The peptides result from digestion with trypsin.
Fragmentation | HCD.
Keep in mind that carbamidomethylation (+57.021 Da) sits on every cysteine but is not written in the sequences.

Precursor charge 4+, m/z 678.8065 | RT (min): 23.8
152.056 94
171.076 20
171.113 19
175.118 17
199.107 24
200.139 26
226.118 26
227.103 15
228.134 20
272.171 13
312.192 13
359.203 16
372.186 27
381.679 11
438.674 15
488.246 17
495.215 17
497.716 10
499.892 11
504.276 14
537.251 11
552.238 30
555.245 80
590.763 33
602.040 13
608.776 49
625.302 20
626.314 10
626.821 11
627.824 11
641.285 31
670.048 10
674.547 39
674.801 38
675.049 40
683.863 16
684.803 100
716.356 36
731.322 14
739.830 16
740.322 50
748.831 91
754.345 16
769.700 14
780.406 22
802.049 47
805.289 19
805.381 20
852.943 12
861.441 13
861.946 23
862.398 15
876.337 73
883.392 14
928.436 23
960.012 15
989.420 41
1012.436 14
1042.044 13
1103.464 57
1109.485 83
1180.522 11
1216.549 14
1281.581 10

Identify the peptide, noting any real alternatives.
KECEEEAINIQSTAPEEEHESPR (99%)

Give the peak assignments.
m/z 175.118: y1+
m/z 272.171: y2+
m/z 359.203: y3+
m/z 488.246: y4+
m/z 625.302: y5+
m/z 754.345: y6+
m/z 883.392: y7+
m/z 1012.436: y8+
m/z 1109.485: y9+
m/z 555.245: y9++
m/z 1180.522: y10+
m/z 590.763: y10++
m/z 1281.581: y11+
m/z 641.285: y11++
m/z 684.803: y12++
m/z 748.831: y13++
m/z 805.381: y14++
m/z 537.251: y14+++
m/z 862.398: y15++
m/z 876.337: b7+
m/z 438.674: b7++
m/z 989.420: b8+
m/z 495.215: b8++
m/z 1103.464: b9+
m/z 552.238: b9++
m/z 1216.549: b10+
m/z 608.776: b10++
m/z 497.716: y8-H2O++
m/z 739.830: y13-H2O++
m/z 740.322: y13-NH3++
m/z 674.547: prec-NH3++++
m/z 199.107: int. PE-CO
m/z 200.139: int. IN-CO
m/z 227.103: int. PE
m/z 228.134: int. IN
m/z 674.801: prec-NH3++++ isotope
m/z 675.049: prec-NH3++++ 2nd isotope

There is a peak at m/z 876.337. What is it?
For m/z 876.337, the assignment is b7+: the first 7 residues (KECEEEA), charge 1+.

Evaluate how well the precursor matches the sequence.
We calculate m/z 678.8068, so the error is -0.4 ppm.

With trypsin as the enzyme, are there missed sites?
1, C-terminal to K1.